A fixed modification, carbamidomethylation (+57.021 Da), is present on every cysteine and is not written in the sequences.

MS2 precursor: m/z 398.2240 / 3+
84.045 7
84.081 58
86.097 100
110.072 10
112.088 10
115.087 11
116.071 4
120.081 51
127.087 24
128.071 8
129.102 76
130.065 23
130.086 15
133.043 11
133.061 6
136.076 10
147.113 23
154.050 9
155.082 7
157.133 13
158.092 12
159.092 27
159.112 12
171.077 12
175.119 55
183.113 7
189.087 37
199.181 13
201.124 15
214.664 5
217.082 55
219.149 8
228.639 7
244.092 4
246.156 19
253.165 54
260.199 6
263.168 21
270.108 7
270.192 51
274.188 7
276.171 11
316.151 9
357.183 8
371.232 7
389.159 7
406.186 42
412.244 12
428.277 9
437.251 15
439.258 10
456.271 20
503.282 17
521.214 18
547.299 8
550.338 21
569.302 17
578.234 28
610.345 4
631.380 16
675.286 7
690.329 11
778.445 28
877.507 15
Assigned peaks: y1 = 147.11, y2 = 260.20, y4 = 503.28, y5 = 631.38, y6 = 778.45, y7 = 877.51, y7^2 = 439.26, y9^2 = 547.30, b3 = 316.15, y1-18 = 129.10, y1-17 = 130.09, y3-17 = 371.23, a2 = 159.11, immonium E-18 = 84.05, immonium K-17 = 84.08, immonium L/I = 86.10, immonium F = 120.08
Candidate: VSEVFKDQLK - 0.99
Mods: none; Elemental formula: C54H89N13O17; Calculated monoisotopic mass: 1191.6499 Da; Matched intensity: 37%; Bond coverage: 7 of 9; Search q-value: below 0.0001; Protein's organism: Dreissena polymorpha; Neutral mass: 1191.650 Da

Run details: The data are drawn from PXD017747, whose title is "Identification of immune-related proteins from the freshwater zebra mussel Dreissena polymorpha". The biological material was derived from Dreissena polymorpha. Proteolytic enzyme: trypsin. The data come from Q Exactive HF.